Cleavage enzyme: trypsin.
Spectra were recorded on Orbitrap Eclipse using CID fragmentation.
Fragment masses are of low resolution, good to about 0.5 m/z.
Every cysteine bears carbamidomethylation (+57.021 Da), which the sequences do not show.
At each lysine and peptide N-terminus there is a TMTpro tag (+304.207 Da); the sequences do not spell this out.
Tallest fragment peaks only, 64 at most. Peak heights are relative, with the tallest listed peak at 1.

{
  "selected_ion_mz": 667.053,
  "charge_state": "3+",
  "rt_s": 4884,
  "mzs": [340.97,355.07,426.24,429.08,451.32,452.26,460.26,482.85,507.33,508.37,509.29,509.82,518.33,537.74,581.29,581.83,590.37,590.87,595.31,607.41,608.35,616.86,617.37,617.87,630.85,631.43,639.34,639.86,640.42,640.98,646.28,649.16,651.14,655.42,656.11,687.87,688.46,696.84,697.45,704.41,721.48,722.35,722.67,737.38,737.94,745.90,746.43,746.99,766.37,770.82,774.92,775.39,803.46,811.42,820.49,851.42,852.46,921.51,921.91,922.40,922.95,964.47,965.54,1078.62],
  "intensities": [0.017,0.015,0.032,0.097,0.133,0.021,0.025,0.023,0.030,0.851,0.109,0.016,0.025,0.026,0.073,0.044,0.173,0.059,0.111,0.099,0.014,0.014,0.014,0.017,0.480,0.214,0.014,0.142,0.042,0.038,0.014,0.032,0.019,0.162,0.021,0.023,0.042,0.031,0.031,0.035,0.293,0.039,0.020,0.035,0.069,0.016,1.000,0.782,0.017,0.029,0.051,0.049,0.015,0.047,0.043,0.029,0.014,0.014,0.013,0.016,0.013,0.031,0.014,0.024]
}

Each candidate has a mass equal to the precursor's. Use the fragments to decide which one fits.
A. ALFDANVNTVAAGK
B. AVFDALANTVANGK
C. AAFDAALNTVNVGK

Answer: C

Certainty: confident, 99%
Assigned peaks:
451.32,y1+
508.37,y2+
607.41,y3+
721.48,y4+
820.49,y5+
518.33,y7++
851.42,b6+
964.47,b7+
482.85,b7++
1078.62,b8+
639.86,b10++
696.84,b11++
746.43,b12++
774.92,b13++
704.41,y4-NH3+
581.29,b9-H2O++
630.85,b10-H2O++
687.87,b11-H2O++
737.38,b12-H2O++
590.37,b9++ or y3-NH3+
452.26,y1+ 13C
509.29,y2+ 13C
608.35,y3+ 13C
722.35,y4+ 13C
852.46,b6+ 13C
965.54,b7+ 13C